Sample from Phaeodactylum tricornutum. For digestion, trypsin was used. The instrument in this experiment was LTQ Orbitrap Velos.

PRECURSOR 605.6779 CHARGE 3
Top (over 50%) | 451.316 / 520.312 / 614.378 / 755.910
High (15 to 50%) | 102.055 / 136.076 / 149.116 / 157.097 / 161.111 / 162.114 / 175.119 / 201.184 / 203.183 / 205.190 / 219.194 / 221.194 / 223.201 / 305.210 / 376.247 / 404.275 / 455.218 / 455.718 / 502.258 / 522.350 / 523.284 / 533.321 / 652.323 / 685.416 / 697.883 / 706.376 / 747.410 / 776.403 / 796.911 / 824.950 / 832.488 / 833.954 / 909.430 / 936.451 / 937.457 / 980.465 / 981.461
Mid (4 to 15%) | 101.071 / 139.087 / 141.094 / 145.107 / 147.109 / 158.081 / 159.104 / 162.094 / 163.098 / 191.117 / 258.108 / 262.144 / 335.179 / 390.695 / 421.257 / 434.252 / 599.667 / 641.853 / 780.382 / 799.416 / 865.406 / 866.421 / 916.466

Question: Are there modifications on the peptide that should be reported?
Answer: Yes: an iTRAQ 8-plex tag on the N-terminus and an iTRAQ 8-plex tag on K6.

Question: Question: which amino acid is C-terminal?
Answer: That is arginine (R).

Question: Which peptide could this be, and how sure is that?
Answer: [iTRAQ8plex]-VEQDGK[iTRAQ8plex]EVFR (very high)

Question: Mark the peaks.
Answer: 101.071 -> imm Q; 102.055 -> imm E; 175.119 -> y(1); 305.210 -> tag ion; 404.275 -> b(1); 421.257 -> y(3); 520.312 -> y(6)^2; 533.321 -> b(2); 599.667 -> parent-18^3; 641.853 -> y(8)^2; 697.883 -> b(7)^2; 706.376 -> y(9)^2; 747.410 -> b(8)^2; 776.403 -> b(4)